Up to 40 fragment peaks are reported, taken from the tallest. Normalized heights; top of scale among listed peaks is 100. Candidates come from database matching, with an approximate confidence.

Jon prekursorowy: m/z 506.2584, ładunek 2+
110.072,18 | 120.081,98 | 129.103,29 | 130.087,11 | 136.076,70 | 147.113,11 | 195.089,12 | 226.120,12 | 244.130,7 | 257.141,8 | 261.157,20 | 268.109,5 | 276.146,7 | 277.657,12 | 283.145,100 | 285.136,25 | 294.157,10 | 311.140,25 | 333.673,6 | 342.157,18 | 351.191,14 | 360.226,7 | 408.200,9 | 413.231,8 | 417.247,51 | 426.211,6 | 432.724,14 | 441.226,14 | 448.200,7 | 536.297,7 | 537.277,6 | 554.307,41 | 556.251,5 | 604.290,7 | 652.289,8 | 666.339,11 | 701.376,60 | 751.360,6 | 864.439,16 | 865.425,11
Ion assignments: 283.145 (a2), 120.081 (imm. F), 136.076 (imm. Y), 701.376 (y6), 417.247 (y4), 554.307 (y5), 129.103 (y1-H2O), 285.136 (internal-FH), 311.140 (b2), 261.157 (y2), 342.157 (internal-FHG), 110.072 (imm. H), 864.439 (y7), 441.226 (internal-FHGV), 351.191 (y6++), 432.724 (y7++), 195.089 (internal-HG), 277.657 (y5++), 147.113 (y1), 130.087 (y1-NH3), 294.157 (internal-HGV), 408.200 (internal-HGVN), 652.289 (b5), 257.141 (internal-FH-CO), 448.200 (internal-YFH), 244.130 (y2-NH3), 360.226 (y3), 751.360 (b6), 537.277 (y5-NH3)
Sequence: FYFHGVNK, 0.99
Formula: C50H66N12O11
Calculated monoisotopic mass: 1010.4974 Da
Share of listed intensity explained: 89%
Bonds covered: 7 of 7
Precursor neutral mass: 1010.502 Da
Residues the ladder does not order: none

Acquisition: Sample from Homo sapiens. The fragments were produced by HCD.